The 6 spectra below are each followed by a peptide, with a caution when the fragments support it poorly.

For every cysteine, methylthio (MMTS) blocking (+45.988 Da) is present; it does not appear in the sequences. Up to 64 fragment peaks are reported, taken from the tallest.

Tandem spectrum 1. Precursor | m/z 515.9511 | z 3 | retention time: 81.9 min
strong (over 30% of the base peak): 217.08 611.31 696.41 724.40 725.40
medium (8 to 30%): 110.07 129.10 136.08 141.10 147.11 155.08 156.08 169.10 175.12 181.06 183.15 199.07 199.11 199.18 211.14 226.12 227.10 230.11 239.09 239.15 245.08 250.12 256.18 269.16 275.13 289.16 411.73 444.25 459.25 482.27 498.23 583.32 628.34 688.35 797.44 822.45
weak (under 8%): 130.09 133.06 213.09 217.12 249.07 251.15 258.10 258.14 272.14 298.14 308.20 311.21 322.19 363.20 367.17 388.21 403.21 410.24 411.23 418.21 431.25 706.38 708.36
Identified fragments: -
ID: not identified

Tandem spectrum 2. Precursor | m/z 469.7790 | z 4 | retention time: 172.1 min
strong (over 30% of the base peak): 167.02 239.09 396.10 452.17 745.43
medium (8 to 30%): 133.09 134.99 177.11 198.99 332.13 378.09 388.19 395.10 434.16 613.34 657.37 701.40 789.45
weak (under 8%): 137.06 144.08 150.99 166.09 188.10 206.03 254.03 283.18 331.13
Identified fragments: -
ID: unassigned

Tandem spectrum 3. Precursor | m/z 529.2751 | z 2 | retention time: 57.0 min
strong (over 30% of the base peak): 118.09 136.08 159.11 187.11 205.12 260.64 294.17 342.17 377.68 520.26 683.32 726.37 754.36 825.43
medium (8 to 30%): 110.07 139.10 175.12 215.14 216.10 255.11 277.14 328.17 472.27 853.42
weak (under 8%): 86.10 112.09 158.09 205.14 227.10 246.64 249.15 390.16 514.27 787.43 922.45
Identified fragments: -
ID: no reliable match

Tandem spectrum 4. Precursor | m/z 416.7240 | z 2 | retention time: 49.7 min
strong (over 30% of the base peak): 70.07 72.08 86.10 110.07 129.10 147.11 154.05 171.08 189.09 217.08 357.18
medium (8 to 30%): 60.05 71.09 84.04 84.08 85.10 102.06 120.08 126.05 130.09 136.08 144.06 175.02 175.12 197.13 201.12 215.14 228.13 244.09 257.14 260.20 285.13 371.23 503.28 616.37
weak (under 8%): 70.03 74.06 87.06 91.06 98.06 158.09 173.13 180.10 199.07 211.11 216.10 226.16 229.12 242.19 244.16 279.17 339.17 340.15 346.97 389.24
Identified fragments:
- a(1), 60.05
- E-H2O immonium, 84.04
- K-NH3 immonium, 84.08
- L/I immonium, 86.10
- N immonium, 87.06
- E immonium, 102.06
- y(1)-H2O, 129.10
- y(1)-NH3, 130.09
- y(1), 147.11
- a(2), 189.09
- b(2)-H2O, 199.07
- b(2), 217.08
- y(2)-H2O, 242.19
- y(2), 260.20
- internal-ELN-H2O, 339.17
- internal-ELN, 357.18
- y(3)-H2O, 371.23
- y(3), 389.24
- y(4), 503.28
- y(5), 616.37
ID: SELNEIK - strong, 90%
Modifications: none; Chemical formula: C35H61N9O14; Residues whose order the peaks leave open: S1-E2

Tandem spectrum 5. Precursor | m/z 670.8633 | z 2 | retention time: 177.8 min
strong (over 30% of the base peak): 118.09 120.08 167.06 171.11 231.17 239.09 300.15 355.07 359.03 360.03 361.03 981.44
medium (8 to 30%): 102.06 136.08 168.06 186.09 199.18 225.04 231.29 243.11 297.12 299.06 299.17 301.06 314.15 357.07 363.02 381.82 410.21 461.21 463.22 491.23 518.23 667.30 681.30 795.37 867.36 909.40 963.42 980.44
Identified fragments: -
ID: no confident match

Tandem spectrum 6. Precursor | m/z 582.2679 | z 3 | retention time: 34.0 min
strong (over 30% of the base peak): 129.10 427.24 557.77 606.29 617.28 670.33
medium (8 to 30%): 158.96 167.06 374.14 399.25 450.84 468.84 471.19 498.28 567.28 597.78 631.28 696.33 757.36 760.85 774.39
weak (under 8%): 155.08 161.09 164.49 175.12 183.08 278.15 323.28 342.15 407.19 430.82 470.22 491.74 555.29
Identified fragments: -
ID: unidentified

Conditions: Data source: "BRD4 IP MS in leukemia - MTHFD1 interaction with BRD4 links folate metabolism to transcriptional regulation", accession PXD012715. The biological source of the sample is Homo sapiens. The study searched for physical interactors of the chromatin reader BRD4 in human leukemia cells. BRD4 was immunopurified from nuclear extracts of several leukemia cell lines and compared with IgG control pull-downs by LC-MS/MS, which identified the folate enzyme MTHFD1 as a BRD4 interactor. Recorded for this sample: material: nuclear extract of leukemia cells; treatment: anti-BRD4 pull-down; extract: BRD4 immunopurification, on-bead digest. Digestion: trypsin. Precursors were fragmented using HCD; instrument: Q Exactive.